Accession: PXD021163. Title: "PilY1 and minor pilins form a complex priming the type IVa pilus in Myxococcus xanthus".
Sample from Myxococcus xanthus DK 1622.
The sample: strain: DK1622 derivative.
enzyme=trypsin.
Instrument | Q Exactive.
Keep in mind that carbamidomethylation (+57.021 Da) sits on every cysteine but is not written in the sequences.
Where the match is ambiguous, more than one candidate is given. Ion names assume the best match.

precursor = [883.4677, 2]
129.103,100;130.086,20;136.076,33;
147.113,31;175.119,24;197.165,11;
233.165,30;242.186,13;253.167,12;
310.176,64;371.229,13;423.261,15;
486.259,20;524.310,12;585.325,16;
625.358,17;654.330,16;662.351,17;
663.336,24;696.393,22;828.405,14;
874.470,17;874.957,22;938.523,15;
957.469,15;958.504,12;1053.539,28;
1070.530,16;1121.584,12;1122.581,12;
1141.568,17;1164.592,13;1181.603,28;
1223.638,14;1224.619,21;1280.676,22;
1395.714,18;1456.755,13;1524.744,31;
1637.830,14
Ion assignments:
* 129.103 = y1-H2O
* 130.086 = y1-NH3
* 136.076 = immonium Y
* 147.113 = y1
* 242.186 = b2
* 310.176 = y2
* 371.229 = b3
* 423.261 = y3
* 486.259 = b4
* 524.310 = y4
* 585.325 = b5
* 625.358 = y5
* 663.336 = b12-H2O 2+
* 696.393 = y6
* 828.405 = b7
* 874.470 = prec-H2O 2+
* 874.957 = prec-NH3 2+
* 938.523 = y8
* 1053.539 = y9
* 1070.530 = b9
* 1141.568 = b10
* 1164.592 = y10-NH3
* 1181.603 = y10
* 1224.619 = b11-H2O
* 1280.676 = y11
* 1395.714 = y12
* 1456.755 = b13
* 1524.744 = y13
* 1637.830 = y14
Ranked matches: {"KLEDVQDEIATTLYK": "high"}
Elemental formula: C78H128N18O28
Precursor error: +3.6 ppm
Share of listed intensity explained: 80%
Backbone bonds with an ion: 13 of 14
Protein match: Periplasmic chaperone PpiD (MXAN_2644, Q1D910)
Species: Myxococcus xanthus
Measured neutral mass: 1764.921 Da
Order taken from the database: E8-I9